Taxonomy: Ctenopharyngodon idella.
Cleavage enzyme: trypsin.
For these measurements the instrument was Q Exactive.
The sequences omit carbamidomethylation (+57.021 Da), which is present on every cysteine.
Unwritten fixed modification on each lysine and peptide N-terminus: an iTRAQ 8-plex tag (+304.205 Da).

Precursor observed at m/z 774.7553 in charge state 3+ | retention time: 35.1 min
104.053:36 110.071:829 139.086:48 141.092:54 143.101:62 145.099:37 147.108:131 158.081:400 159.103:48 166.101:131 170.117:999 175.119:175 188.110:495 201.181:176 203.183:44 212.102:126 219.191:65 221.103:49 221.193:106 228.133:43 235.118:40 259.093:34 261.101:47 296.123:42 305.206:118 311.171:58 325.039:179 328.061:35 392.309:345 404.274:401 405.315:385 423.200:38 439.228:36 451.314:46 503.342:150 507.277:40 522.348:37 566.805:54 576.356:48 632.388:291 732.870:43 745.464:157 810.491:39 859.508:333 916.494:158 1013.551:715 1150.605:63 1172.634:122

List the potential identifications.
VVEINPSEHPGGVQVVAMR
Confidence in the match: confident, 99%
Competing matches: -

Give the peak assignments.
104.053 (imm M) | 110.071 (imm H) | 175.119 (y1) | 212.102 (internal NP) | 228.133 (internal IN) | 235.118 (internal HP) | 311.171 (internal PGGV) | 404.274 (b1) | 439.228 (internal PGGVQ) | 503.342 (b2) | 507.277 (y10^2+) | 632.388 (b3) | 745.464 (b4) | 859.508 (b5) | 916.494 (y9) | 1013.551 (y10) | 1150.605 (y11) | 1172.634 (b8)